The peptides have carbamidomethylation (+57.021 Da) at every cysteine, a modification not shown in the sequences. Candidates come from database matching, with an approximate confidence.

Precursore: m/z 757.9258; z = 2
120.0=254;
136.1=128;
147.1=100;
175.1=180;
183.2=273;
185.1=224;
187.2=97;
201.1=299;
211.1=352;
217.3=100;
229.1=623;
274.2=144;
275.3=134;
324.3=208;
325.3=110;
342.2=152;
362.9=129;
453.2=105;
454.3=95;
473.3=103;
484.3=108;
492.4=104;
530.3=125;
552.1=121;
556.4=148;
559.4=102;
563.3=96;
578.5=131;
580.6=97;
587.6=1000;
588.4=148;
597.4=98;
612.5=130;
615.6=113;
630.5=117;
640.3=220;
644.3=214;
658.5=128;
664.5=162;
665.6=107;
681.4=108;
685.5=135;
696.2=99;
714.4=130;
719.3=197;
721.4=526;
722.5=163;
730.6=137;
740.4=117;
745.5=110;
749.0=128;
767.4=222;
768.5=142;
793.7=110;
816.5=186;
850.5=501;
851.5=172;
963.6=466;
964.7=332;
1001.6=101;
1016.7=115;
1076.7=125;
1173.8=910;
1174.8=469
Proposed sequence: DLLPLIEGTTVSTR, very high
Modifications: none
Chemical formula: C66H115N17O23
Monoisotopic mass: 1513.8352 Da
Precursor mass error: +1.2 ppm
Share of listed intensity explained: 52%
Bonds covered: 9 of 13
Order taken from the database: D1-L2, T10-T13
Explained peaks: y1 at 175.1, y5 at 563.3, y6 at 664.5, y7 at 721.4, y8 at 850.5, y9 at 963.6, y10 at 1076.7, y11 at 1173.8, y11^2+ at 587.6, b2 at 229.1, b3 at 342.2, b2-18 at 211.1, b3-18 at 324.3, a2 at 201.1, p-18^2+ at 749.0, y7 iso1 at 722.5, y9 iso1 at 964.7, y11 iso1 at 1174.8

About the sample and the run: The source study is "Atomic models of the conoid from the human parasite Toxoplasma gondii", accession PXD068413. The sample material stems from Toxoplasma gondii. Protein digestion was performed with trypsin. The experiment used Orbitrap Eclipse as its mass spectrometer. Expect fragment mass errors of up to 0.5 m/z.